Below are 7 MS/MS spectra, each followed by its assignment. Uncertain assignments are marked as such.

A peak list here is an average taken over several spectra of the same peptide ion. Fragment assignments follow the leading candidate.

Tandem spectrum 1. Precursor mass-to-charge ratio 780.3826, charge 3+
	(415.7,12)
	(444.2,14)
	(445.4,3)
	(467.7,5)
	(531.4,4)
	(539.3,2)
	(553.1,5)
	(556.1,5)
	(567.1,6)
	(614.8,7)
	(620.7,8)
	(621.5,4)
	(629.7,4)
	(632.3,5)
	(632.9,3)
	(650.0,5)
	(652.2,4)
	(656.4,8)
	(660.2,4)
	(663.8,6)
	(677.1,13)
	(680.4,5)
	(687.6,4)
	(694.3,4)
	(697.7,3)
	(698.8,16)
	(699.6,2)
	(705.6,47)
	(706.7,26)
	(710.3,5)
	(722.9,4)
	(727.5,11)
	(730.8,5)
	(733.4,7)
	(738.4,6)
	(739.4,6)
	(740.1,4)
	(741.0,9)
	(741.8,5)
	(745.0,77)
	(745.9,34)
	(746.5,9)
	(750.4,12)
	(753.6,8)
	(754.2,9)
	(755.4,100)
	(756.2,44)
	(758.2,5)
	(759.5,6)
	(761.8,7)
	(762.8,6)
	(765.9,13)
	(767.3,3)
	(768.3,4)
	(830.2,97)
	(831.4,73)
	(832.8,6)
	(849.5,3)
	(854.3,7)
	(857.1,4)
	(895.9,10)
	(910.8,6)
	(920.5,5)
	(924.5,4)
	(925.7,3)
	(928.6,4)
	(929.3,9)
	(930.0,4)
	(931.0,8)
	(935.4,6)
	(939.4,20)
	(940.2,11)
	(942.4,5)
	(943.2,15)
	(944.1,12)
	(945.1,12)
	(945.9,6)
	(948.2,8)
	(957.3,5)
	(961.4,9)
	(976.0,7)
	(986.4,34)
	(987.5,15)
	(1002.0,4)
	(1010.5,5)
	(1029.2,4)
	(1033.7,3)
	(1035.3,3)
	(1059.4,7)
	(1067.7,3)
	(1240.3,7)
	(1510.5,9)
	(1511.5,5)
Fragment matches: 755.4 is y15(2+) or b13(2+), 830.2 is y8 or b6, 705.6 is b12(2+), 986.4 is y10, 939.4 is b17-H2O(2+), 698.8 is y14(2+), 987.5 is y10 iso1, 943.2 is b7, 444.2 is y4, 677.1 is b11(2+), 415.7 is y8(2+) or b6(2+), 944.1 is b7 iso1, 895.9 is b16-H2O(2+), 929.3 is y9, 746.5 is y15-H2O(2+) or b13-H2O(2+), 948.2 is b17(2+), 854.3 is b15(2+), 733.4 is y7, 1240.3 is b10, 614.8 is y12(2+), 632.3 is y6, 652.2 is b5-H2O, 445.4 is y4 iso1
Candidate peptides: {"MEM(ox)VYC(cam)LPAELGVPTTSSPLK": 0.50, "M(ox)EMVYC(cam)LPAELGVPTTSSPLK": 0.45}
The fragments leave the site open.

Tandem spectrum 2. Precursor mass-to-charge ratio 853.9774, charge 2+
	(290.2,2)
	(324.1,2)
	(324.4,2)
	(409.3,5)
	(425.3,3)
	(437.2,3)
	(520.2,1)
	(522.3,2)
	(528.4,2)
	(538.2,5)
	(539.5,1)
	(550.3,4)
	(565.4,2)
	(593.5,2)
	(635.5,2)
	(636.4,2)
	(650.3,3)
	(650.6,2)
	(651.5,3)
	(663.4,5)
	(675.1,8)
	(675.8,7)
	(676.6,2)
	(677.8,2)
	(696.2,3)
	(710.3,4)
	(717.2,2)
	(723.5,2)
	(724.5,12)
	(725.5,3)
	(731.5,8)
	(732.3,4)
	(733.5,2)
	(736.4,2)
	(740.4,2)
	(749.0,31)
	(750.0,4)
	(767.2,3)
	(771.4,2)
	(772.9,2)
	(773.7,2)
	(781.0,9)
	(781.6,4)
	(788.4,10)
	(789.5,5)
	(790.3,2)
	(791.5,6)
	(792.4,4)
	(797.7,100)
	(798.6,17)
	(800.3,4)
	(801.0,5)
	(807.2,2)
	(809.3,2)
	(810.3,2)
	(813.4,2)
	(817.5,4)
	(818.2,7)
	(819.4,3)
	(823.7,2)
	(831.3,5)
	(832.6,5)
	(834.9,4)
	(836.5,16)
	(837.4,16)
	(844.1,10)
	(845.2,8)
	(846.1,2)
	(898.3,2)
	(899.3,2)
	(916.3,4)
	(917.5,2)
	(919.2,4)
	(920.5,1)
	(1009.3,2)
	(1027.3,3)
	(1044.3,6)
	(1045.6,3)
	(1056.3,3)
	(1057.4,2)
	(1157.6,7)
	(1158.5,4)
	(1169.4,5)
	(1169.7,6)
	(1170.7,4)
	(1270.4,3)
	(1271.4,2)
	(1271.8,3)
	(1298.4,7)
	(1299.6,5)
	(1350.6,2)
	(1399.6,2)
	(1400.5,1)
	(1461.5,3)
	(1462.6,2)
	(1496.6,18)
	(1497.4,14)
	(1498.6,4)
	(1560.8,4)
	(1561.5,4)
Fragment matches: 797.7 is y13(2+), 749.0 is y12(2+), 1496.6 is y12, 1497.4 is y12 iso1, 788.4 is y6, 781.0 is b13(2+), 731.5 is b12(2+), 1157.6 is y9, 1169.7 is b10, 791.5 is b7, 538.2 is y4, 663.4 is b6, 789.5 is y6 iso1, 550.3 is b5, 1560.8 is b13, 916.3 is y7, 792.4 is b7 iso1, 1158.5 is y9 iso1, 1170.7 is b10 iso1, 651.5 is y5, 437.2 is b4, 635.5 is a6, 1399.6 is y11, 1400.5 is y11 iso1
Candidate peptides: {"IPPELLQQHLEYVK": 0.99}

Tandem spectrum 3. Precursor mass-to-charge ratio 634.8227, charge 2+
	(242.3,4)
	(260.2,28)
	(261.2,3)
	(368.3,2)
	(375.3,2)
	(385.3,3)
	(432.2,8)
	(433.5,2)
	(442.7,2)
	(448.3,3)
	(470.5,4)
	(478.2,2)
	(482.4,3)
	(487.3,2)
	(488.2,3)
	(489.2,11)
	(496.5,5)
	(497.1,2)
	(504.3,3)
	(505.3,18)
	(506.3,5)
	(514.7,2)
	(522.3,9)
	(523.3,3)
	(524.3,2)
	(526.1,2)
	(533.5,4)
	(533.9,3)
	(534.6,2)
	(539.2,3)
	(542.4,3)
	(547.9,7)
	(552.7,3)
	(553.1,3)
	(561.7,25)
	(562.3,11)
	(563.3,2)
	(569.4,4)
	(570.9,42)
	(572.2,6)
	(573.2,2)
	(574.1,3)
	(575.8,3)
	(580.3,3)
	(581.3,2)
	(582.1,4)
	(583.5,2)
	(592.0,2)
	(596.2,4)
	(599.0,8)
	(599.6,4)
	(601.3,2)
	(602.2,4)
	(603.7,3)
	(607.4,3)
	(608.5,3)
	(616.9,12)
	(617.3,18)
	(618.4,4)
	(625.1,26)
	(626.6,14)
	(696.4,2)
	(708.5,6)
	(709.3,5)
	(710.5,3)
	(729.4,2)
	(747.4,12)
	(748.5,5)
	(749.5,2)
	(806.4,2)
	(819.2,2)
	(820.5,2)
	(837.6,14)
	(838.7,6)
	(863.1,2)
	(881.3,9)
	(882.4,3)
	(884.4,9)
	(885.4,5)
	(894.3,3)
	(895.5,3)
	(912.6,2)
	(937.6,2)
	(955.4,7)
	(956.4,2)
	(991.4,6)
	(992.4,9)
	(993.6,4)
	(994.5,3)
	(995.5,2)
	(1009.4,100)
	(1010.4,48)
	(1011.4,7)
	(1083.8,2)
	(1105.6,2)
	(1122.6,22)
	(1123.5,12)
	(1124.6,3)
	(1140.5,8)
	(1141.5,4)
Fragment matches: 1009.4 is b9, 1010.4 is b9 iso1, 570.9 is y10(2+), 260.2 is y2, 561.7 is b10(2+) or y10-H2O(2+), 1122.6 is b10, 505.3 is b5-NH3, 626.6 is parent-NH3(2+), 747.4 is y6, 992.4 is b9-NH3, 522.3 is b5, 884.4 is y7, 1140.5 is y10, 432.2 is y4, 955.4 is y8, 708.5 is b6, 991.4 is b9-H2O, 506.3 is b5-NH3 iso1, 748.5 is y6 iso1, 885.4 is y7 iso1, 993.6 is b9-NH3 iso1, 1141.5 is y10 iso1, 523.3 is b5 iso1, 385.3 is b4, 504.3 is b5-H2O, 375.3 is y3, 956.4 is y8 iso1, 1105.6 is b10-NH3, 729.4 is y6-H2O
Candidate peptides: {"KGQAHWEGDIK": 0.99}

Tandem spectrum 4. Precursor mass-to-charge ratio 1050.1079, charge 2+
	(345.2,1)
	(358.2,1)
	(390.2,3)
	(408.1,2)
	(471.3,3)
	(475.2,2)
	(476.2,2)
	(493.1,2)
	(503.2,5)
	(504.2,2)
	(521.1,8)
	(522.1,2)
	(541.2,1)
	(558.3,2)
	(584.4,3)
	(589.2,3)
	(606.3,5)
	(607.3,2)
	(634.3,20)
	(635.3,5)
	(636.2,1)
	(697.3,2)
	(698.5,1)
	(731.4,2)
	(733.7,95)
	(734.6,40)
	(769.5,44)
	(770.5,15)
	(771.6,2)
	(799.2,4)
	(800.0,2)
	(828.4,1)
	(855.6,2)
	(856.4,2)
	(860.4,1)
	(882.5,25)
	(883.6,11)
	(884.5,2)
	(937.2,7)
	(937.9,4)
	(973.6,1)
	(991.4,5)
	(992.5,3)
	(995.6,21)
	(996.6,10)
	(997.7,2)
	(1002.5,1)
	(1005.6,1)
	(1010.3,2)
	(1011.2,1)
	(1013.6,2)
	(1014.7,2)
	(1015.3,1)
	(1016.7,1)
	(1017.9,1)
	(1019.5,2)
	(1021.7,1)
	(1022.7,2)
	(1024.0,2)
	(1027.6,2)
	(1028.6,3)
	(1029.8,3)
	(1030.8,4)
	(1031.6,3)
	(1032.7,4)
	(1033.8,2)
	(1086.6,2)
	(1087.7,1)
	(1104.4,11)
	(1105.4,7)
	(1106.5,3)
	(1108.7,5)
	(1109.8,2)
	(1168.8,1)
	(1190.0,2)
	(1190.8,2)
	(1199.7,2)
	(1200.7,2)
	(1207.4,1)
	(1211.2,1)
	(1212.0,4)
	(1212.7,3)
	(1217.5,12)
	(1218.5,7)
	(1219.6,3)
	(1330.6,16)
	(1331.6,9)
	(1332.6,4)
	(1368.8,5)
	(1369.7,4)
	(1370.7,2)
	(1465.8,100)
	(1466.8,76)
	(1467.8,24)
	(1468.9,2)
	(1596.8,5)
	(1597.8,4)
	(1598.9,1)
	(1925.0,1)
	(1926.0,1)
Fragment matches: 1465.8 is y12, 733.7 is y12(2+), 1466.8 is y12 iso1, 769.5 is y6, 882.5 is y7, 995.6 is y8, 634.3 is b5, 1330.6 is b11, 770.5 is y6 iso1, 1217.5 is b10, 883.6 is y7 iso1, 1104.4 is b9, 996.6 is y8 iso1, 1331.6 is b11 iso1, 1105.4 is b9 iso1, 1218.5 is b10 iso1, 937.2 is y15(2+), 635.3 is b5 iso1, 606.3 is a5, 503.2 is b4, 991.4 is b8, 1108.7 is y9, 1368.8 is y11, 1596.8 is y13, 1597.8 is y13 iso1, 1369.7 is y11 iso1, 390.2 is b3, 992.5 is b8 iso1, 1109.8 is y9 iso1, 1199.7 is b10-H2O, 1200.7 is b10-H2O iso1, 504.2 is b4 iso1
Candidate peptides: {"LIYLMPPYIILPQQLQR": 0.99}

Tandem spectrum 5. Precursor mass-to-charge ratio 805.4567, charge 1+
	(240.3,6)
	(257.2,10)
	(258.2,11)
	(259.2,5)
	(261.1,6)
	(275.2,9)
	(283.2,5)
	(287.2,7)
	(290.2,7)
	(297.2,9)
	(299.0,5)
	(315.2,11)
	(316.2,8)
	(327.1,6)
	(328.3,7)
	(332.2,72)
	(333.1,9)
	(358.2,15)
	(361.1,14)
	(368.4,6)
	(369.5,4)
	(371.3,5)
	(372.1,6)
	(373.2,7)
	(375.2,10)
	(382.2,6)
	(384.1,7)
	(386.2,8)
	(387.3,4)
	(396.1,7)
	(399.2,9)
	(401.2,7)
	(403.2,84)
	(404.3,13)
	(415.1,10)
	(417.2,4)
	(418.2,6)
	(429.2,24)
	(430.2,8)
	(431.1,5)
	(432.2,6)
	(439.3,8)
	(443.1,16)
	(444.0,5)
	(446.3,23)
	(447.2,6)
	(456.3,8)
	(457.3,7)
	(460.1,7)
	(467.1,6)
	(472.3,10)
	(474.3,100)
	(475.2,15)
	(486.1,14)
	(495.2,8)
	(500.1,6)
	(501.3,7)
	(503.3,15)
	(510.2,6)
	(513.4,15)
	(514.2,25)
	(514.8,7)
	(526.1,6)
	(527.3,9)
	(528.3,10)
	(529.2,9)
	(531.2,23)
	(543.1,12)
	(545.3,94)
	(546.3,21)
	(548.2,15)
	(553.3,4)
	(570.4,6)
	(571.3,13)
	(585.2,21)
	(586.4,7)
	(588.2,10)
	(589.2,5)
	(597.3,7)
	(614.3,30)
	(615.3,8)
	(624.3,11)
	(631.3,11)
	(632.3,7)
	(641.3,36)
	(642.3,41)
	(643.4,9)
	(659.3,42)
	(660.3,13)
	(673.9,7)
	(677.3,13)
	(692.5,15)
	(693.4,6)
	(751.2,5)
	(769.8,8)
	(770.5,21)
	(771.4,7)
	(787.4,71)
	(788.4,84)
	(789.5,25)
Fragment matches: 474.3 is y5 or b5, 545.3 is y6, 403.2 is y4 or b4, 788.4 is parent-NH3, 332.2 is y3 or b3, 787.4 is parent-H2O, 659.3 is b7, 642.3 is b7-NH3, 641.3 is b7-H2O, 446.3 is a5, 531.2 is b6, 546.3 is y6 iso1, 503.3 is a6, 660.3 is b7 iso1, 257.2 is y2-H2O, 375.2 is a4, 275.2 is y2, 643.4 is b7-NH3 iso1
Candidate peptides: {"LFAAAGQK": 0.99}

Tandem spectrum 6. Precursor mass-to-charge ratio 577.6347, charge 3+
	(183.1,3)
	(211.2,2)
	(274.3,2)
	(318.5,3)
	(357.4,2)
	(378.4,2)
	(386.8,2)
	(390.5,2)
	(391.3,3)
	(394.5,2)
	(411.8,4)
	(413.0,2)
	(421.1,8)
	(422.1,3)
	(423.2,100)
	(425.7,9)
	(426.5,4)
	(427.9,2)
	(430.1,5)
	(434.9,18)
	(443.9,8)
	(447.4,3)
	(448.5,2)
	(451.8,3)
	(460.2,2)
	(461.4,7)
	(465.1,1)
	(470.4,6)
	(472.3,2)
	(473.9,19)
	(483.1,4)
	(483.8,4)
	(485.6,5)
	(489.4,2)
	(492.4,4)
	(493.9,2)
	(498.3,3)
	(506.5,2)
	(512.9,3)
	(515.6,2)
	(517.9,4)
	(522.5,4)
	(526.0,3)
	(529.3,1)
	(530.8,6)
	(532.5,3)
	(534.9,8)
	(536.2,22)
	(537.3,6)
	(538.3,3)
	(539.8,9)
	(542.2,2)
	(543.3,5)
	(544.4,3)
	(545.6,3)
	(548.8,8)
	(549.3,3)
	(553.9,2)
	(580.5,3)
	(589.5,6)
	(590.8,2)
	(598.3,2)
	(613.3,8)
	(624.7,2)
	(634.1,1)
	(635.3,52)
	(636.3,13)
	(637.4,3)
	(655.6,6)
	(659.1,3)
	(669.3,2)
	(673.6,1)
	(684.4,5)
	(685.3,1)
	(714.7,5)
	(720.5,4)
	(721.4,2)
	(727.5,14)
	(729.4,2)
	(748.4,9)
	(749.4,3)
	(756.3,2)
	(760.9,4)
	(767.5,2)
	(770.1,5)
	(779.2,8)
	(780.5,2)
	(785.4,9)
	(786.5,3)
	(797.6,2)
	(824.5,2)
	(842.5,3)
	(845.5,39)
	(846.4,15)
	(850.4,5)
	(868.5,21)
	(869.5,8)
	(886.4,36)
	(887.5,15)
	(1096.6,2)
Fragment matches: 423.2 is y7(2+), 635.3 is y5, 845.5 is y7, 886.4 is b8, 536.2 is y4, 868.5 is b8-H2O, 473.9 is y8(2+), 434.9 is b8-H2O(2+), 887.5 is b8 iso1, 846.4 is y7 iso1, 636.3 is y5 iso1, 748.4 is y6, 539.8 is b10-H2O(2+), 785.4 is b7, 421.1 is y3, 613.3 is b5, 869.5 is b8-H2O iso1, 548.8 is b10(2+), 537.3 is y4 iso1, 684.4 is b6, 422.1 is y3 iso1, 749.4 is y6 iso1, 786.5 is b7 iso1, 729.4 is b13(2+), 598.3 is b11(2+), 1096.6 is b10, 542.2 is b4, 685.3 is b6 iso1
Candidate peptides: {"LQHYAATTPIVDM(ox)VR": 0.99}

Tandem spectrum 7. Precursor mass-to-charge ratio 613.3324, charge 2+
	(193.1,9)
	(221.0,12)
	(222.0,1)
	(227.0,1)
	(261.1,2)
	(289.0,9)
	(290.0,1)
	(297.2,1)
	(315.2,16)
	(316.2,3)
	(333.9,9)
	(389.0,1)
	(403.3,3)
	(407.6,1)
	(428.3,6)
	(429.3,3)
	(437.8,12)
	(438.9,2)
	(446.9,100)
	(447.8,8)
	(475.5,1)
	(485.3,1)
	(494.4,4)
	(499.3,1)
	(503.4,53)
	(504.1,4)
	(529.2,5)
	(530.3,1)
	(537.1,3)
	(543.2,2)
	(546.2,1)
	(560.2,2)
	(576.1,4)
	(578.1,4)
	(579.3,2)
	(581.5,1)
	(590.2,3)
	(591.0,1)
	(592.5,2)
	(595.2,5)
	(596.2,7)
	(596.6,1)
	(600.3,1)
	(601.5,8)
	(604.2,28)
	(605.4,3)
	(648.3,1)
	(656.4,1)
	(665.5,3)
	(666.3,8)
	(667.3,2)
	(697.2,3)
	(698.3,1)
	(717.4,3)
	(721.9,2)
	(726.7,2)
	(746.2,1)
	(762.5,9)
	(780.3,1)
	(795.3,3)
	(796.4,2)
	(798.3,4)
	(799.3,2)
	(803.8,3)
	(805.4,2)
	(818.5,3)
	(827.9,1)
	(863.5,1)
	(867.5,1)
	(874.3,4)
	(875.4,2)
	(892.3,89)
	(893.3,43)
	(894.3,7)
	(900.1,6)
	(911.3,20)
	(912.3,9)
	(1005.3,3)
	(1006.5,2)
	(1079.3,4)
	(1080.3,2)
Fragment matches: 446.9 is y8(2+), 892.3 is y8, 503.4 is y9(2+), 893.3 is y8 iso1, 604.2 is parent-H2O(2+), 911.3 is b8, 315.2 is y3, 221.0 is b2, 437.8 is y8-H2O(2+), 912.3 is b8 iso1, 193.1 is a2, 333.9 is b3 or y6(2+), 666.3 is y6, 428.3 is y4, 529.2 is y5, 1079.3 is b10, 874.3 is y8-H2O, 798.3 is b7, 795.3 is y7, 697.2 is b6, 560.2 is b5, 667.3 is y6 iso1, 1080.3 is b10 iso1, 796.4 is y7 iso1, 799.3 is b7 iso1, 530.3 is y5 iso1, 698.3 is b6 iso1
Candidate peptides: {"GYLPEHTLPAK": 0.99}

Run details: Sample species: Escherichia coli. These are CID spectra. Fragments were measured at unit resolution, so match them within 0.5 m/z.